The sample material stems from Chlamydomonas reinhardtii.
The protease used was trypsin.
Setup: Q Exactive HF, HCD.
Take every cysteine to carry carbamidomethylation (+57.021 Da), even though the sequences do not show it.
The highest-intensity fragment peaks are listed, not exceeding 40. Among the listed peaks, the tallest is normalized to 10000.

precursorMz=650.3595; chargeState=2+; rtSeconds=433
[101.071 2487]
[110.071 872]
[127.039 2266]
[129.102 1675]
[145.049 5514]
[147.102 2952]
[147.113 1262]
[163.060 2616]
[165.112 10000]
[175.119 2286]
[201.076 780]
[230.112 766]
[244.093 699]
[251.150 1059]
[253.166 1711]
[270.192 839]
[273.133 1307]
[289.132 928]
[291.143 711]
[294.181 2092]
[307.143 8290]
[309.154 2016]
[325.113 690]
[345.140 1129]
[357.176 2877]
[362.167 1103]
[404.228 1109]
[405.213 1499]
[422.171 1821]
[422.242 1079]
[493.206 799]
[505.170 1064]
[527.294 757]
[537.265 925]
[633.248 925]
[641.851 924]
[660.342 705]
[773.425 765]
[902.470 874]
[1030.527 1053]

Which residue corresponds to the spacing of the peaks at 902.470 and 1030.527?
The difference is 128.057, which corresponds to glutamine (Q), residue mass 128.059.

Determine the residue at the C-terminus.
R, arginine.

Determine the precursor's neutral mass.
A neutral mass of 1298.704 Da follows from (m/z − 1.00728) × 2.

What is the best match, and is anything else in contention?
LRQELAANQTR [firm, 99%]

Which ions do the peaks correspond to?
175.119 is y1 +R | 404.228 is y3 +QT | 660.342 is y6 +AAN | 773.425 is y7 +L | 902.470 is y8 +E | 1030.527 is y9 +Q | 270.192 is b2 +LR | 527.294 is b4 +QE | 253.166 is b2-NH3 | 641.851 is p-NH3^2 | 101.071 is immonium Q

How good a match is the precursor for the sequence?
Theoretical m/z 650.3600; mass error -0.8 ppm.